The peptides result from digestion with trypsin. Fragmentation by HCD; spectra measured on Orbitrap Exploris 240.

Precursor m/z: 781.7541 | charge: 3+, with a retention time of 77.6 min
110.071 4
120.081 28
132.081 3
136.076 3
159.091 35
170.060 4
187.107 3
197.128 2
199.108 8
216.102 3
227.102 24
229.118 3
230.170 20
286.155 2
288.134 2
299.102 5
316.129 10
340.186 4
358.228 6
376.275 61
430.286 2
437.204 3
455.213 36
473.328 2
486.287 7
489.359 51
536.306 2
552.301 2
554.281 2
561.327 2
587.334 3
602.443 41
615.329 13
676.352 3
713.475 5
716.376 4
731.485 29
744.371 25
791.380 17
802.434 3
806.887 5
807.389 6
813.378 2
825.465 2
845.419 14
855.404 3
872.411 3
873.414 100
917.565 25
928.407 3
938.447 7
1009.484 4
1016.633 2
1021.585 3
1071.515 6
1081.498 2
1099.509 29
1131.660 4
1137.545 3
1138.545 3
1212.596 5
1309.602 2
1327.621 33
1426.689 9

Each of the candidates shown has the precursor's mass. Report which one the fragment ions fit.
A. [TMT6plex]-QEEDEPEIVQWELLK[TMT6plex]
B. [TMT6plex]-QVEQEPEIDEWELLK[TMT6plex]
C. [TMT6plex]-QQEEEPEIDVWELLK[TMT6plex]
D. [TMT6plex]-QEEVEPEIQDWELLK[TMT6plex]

[TMT6plex]-QQEEEPEIDVWELLK[TMT6plex], option C. The number of matched b and y ions is 7 for A, 7 for B, 16 for C and 7 for D.

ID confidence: confident
Explained peaks: 159.091 is W immonium, 199.108 is int EP-CO, 227.102 is int EP, 229.118 is int ID, 230.170 is whole tag, 286.155 is int VW, 288.134 is int WE-CO, 316.129 is int WE, 340.186 is int PEI, 358.228 is b1, 376.275 is y1, 455.213 is int PEID, 486.287 is b2, 489.359 is y2, 554.281 is int PEIDV, 587.334 is a3, 602.443 is y3, 615.329 is b3, 713.475 is y4-H2O, 716.376 is a4, 731.485 is y4, 744.371 is b4, 845.419 is a5, 855.404 is b5-H2O, 873.414 is b5, 917.565 is y5, 1016.633 is y6, 1071.515 is a7, 1081.498 is b7-H2O, 1099.509 is b7, 1131.660 is y7, 1212.596 is b8, 1309.602 is b9-H2O, 1327.621 is b9, 1426.689 is b10